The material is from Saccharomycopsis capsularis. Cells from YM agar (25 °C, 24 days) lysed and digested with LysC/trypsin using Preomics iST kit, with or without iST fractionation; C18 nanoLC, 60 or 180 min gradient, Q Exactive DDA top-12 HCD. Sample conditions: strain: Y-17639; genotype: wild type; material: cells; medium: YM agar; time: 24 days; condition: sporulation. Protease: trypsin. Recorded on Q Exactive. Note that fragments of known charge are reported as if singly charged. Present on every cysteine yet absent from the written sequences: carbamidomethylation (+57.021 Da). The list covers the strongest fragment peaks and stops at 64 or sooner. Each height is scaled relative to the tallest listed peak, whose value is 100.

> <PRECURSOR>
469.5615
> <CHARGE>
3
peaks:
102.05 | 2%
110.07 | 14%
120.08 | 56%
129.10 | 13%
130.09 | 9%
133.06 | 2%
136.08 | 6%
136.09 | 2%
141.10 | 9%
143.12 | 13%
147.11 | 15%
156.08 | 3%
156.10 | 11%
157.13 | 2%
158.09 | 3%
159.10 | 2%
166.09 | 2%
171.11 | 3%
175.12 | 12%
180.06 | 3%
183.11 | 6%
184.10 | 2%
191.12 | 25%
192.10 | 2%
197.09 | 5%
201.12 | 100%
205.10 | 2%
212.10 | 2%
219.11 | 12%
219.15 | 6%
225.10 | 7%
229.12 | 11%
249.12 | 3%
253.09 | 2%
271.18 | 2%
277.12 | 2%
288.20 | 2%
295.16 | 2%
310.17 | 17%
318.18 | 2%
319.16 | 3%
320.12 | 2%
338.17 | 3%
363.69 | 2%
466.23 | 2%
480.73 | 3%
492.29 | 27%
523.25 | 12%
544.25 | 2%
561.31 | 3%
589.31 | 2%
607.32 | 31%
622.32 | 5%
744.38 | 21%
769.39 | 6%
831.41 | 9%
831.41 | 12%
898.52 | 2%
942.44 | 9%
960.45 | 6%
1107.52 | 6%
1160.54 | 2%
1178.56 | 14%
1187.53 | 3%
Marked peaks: 201.12 (a2), 120.08 (imm F), 607.32 (y5), 492.29 (y4), 191.12 (internal-AF-CO), 744.38 (y6), 1178.56 (y10), 110.07 (imm H), 831.41 (y7), 219.11 (internal-AF), 175.12 (y1), 229.12 (b2), 942.44 (y8-H2O), 225.10 (internal-SH), 1107.52 (y9), 960.45 (y8), 249.12 (internal-FE-CO), 158.09 (y1-NH3), 480.73 (y8++), 253.09 (internal-HN(deam)), 277.12 (internal-FE), 318.18 (internal-GFL), 288.20 (y2), 271.18 (y2-NH3), 205.10 (internal-GF), 102.05 (imm E), 1160.54 (y10-H2O), 320.12 (internal-N(deam)GF)
Possible sequences: {"DIAFESHN(deam)GFLR": "firm, 99%"}
PTMs: deamidation on N8 | Bond coverage: 9 of 11 | Observed mass: 1405.663 Da | Stretches of unproven order: D1-I2, G9-F10